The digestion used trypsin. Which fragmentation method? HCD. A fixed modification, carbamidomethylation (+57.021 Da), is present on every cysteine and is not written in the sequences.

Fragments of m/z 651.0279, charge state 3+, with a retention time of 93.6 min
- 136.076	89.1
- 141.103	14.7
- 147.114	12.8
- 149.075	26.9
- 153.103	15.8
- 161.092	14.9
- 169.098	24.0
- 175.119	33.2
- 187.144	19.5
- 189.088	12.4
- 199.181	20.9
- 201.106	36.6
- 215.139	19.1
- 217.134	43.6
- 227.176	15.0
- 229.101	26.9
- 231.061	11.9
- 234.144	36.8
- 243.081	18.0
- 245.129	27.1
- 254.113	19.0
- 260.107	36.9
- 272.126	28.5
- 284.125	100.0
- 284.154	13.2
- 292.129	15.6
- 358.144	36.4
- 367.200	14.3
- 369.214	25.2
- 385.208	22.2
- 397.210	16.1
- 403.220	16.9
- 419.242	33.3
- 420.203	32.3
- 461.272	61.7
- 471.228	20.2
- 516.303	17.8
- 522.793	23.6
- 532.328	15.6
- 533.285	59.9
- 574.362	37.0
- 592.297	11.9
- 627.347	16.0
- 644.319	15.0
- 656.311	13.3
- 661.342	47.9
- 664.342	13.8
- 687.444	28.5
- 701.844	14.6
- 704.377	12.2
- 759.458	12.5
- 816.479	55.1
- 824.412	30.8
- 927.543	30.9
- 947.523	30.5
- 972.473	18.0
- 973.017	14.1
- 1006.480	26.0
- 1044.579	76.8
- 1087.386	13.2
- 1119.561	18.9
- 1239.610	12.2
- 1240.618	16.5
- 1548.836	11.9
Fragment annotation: y1 at 147.114 | y2 at 234.144 | y5 at 461.272 | y6 at 574.362 | y7 at 687.444 | y8 at 816.479 | y9 at 947.523 | y10 at 1044.579 | y10++ at 522.793 | y14 at 1548.836 | b2 at 189.088 | b4 at 403.220 | b5 at 516.303 | b3-H2O at 272.126 | b4-H2O at 385.208 | a2 at 161.092 | internal PME at 358.144 | internal PMEI at 471.228
Shortlist:
#1 TSTIIFPFPMEILGGISK - 99%
Precursor error: +4.2 ppm
Bond coverage: 11 of 17
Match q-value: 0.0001